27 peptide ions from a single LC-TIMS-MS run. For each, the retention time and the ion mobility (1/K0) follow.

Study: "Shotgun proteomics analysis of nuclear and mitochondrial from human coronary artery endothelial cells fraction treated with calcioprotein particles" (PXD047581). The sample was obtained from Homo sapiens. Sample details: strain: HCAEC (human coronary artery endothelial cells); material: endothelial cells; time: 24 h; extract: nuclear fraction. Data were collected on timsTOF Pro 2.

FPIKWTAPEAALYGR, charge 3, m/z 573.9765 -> 1/K0 0.830, RT 38.6 min
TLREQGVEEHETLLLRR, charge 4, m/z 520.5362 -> 1/K0 0.798, RT 17.2 min
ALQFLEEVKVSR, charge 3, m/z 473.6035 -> 1/K0 0.809, RT 31.9 min
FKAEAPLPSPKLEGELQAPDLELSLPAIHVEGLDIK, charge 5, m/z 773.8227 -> 1/K0 1.015, RT 49.9 min
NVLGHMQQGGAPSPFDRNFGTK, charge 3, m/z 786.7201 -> 1/K0 0.971, RT 25.6 min
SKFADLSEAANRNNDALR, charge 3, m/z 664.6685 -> 1/K0 0.875, RT 17.5 min
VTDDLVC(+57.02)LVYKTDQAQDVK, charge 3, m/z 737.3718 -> 1/K0 0.957, RT 35.9 min
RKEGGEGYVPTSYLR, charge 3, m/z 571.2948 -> 1/K0 0.809, RT 16.5 min
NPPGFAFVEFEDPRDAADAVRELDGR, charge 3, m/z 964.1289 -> 1/K0 1.069, RT 46.4 min
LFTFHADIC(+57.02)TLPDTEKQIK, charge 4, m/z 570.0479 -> 1/K0 0.885, RT 35.1 min
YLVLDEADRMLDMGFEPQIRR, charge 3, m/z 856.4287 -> 1/K0 1.047, RT 46.9 min
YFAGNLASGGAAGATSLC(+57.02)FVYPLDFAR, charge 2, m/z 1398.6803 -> 1/K0 1.352, RT 51.2 min
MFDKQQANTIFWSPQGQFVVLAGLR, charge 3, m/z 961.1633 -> 1/K0 1.002, RT 50.4 min
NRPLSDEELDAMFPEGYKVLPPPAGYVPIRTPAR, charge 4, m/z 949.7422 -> 1/K0 1.067, RT 44.6 min
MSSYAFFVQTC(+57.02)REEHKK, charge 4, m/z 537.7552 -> 1/K0 0.805, RT 18.2 min
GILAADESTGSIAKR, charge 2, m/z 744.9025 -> 1/K0 1.058, RT 16.7 min
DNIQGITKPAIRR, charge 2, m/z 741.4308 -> 1/K0 0.993, RT 13.3 min
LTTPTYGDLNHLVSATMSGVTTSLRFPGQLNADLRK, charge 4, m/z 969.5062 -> 1/K0 1.153, RT 50.9 min
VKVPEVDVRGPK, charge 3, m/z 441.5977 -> 1/K0 0.734, RT 15.6 min
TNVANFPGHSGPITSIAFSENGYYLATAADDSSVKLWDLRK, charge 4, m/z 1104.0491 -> 1/K0 1.205, RT 47.0 min
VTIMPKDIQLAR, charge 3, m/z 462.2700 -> 1/K0 0.817, RT 27.1 min
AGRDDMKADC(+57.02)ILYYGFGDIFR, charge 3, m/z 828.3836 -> 1/K0 1.002, RT 46.7 min
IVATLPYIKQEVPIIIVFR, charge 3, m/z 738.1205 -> 1/K0 1.010, RT 50.9 min
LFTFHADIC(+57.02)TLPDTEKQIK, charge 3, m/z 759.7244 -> 1/K0 1.031, RT 35.1 min
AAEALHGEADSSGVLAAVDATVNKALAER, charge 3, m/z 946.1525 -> 1/K0 1.187, RT 45.8 min
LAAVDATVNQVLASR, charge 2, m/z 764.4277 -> 1/K0 1.017, RT 35.8 min
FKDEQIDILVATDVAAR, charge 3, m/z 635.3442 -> 1/K0 0.842, RT 37.9 min